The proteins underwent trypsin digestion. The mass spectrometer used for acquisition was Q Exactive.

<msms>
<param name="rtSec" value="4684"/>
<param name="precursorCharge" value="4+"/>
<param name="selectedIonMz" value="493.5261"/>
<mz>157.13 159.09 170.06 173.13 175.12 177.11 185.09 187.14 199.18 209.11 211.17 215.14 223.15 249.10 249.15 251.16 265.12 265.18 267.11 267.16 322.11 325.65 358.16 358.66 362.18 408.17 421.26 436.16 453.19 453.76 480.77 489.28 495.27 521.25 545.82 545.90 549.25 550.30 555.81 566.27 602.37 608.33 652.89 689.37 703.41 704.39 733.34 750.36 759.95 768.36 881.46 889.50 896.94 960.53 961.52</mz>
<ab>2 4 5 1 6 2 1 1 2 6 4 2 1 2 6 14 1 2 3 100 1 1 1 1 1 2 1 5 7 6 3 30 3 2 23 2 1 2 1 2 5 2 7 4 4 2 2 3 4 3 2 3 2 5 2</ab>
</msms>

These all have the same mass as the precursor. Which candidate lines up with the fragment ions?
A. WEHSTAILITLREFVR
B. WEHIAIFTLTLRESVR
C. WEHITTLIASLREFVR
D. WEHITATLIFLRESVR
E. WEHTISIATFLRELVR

C fits best. b and y ion matches: 5 for A, 5 for B, 14 for C, 7 for D and 4 for E.

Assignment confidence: firm
Assigned peaks: y1 at 175.12 | y3 at 421.26 | y4 at 550.30 | y7(2+) at 453.76 | y8(2+) at 489.28 | y9(2+) at 545.82 | y10(2+) at 602.37 | y11(2+) at 652.89 | y12(2+) at 703.41 | y13(2+) at 759.95 | b3 at 453.19 | b4 at 566.27 | b6 at 768.36 | b7 at 881.46 | y5-NH3 at 689.37 | y7-NH3 at 889.50 | y8-NH3 at 960.53 | y8-NH3(2+) at 480.77 | b6-H2O at 750.36 | W immonium at 159.09